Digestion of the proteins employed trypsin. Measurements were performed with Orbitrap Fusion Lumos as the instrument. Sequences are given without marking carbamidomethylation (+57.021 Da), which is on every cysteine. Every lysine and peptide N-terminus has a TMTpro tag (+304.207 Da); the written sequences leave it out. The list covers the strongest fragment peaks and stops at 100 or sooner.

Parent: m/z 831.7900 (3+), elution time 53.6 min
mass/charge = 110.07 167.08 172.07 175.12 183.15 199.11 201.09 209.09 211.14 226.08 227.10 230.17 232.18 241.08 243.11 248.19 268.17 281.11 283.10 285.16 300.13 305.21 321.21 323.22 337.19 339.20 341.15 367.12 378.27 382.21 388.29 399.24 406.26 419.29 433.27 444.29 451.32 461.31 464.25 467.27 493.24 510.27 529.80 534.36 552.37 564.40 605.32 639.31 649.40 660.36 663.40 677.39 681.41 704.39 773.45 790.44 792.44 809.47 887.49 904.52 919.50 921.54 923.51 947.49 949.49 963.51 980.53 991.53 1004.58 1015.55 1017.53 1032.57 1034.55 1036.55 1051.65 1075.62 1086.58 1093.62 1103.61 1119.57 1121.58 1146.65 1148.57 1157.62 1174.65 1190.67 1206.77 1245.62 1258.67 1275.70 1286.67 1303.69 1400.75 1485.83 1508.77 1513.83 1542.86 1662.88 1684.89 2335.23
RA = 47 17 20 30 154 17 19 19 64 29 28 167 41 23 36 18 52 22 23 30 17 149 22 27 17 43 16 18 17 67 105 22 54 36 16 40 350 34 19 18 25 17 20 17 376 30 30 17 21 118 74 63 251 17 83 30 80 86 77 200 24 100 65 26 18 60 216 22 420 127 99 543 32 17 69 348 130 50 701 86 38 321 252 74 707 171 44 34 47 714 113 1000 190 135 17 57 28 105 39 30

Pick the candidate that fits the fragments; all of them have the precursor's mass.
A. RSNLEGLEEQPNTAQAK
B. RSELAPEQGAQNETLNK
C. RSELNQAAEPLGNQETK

C

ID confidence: confident
Labelled peaks: 1303.69 is b9, 1275.70 is a9, 1174.65 is b8, 1103.61 is b7, 1032.57 is b6, 1004.58 is a6, 552.37 is y2, 451.32 is y1, 1075.62 is a7, 1146.65 is a8, 681.41 is y3, 980.53 is y6, 904.52 is b5, 1400.75 is b10, 1190.67 is y8, 183.15 is int(PL-CO), 305.21 is intact tag, 1485.83 is a11, 1086.58 is b7-NH3, 1015.55 is b6-NH3, 660.36 is y9++, 1286.67 is b9-NH3, 809.47 is y4, 773.45 is b4-NH3, 792.44 is y4-NH3, 887.49 is b5-NH3, 1157.62 is b8-NH3, 663.40 is y3-H2O, 382.21 is int(PLGN), 923.51 is y5, 211.14 is int(PL), 677.39 is b3, 963.51 is y6-NH3, 1513.83 is b11, 268.17 is int(PLG), 1093.62 is y7, 339.20 is b3++, 1684.89 is b13, 243.11 is int(NQ), 461.31 is b1, 285.16 is int(LGN), 227.10 is int(EP), 649.40 is a3, 172.07 is int(GN), 201.09 is int(AE), 209.09 is int(EP-H2O), 534.36 is y2-H2O, 300.13 is int(GNQ), 510.27 is int(PLGNQ), 199.11 is int(EP-CO), 639.31 is int(PLGNQE)